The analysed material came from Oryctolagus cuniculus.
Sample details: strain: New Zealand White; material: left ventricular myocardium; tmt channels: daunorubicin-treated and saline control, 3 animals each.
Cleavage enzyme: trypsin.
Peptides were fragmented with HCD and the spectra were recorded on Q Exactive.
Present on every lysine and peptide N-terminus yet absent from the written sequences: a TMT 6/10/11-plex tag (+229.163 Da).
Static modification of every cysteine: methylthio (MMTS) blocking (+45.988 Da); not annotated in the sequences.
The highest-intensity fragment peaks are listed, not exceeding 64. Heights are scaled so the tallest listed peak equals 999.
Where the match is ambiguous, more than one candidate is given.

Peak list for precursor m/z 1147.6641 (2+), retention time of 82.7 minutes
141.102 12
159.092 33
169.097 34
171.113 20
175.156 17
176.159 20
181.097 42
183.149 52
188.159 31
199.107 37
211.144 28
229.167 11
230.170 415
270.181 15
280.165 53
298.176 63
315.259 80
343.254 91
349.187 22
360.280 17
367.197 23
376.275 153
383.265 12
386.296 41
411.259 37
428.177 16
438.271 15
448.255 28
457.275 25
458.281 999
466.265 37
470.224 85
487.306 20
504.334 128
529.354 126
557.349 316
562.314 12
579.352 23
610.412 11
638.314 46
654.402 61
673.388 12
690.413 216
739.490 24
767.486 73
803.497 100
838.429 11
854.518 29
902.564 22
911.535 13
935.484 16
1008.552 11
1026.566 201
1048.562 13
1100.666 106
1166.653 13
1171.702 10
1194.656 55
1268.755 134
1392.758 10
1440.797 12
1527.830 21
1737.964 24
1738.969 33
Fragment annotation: 141.10 -> int PA-CO; 159.09 -> imm(W); 169.10 -> int PA; 171.11 -> int PT-CO; 181.10 -> int PT-H2O; 183.15 -> int PI-CO; 199.11 -> int PT; 211.14 -> int PI; 230.17 -> tag ion; 280.17 -> int PIS-H2O; 298.18 -> int PIS; 315.26 -> a1; 343.25 -> b1; 367.20 -> int PAPT; 376.28 -> y1; 411.26 -> int PTVI; 458.28 -> b2; 466.27 -> int PAPTV; 470.22 -> int PISGD; 487.31 -> y2-NH3; 504.33 -> y2; 529.35 -> a3; 557.35 -> b3; 579.35 -> int PAPTVI; 654.40 -> b4; 673.39 -> y3-NH3; 690.41 -> y3; 739.49 -> a5; 767.49 -> b5; 803.50 -> y4; 854.52 -> b6; 902.56 -> y5; 911.54 -> b7; 1008.55 -> b8-H2O; 1026.57 -> b8; 1100.67 -> y7; 1171.70 -> y8; 1194.66 -> b10; 1268.76 -> y9; 1392.76 -> b12; 1440.80 -> y11; 1527.83 -> y12; 1737.96 -> y14; 1738.97 -> y14 isotope
Best hit: LDVPISGDPAPTVIWQK (0.99)
Elemental formula: C101[13C]8H174N22[15N]2O29; Error: +2.1 ppm; Bond coverage: 15 of 16; Precursor neutral mass: 2293.314 Da; Residues the ladder does not order: P11-T12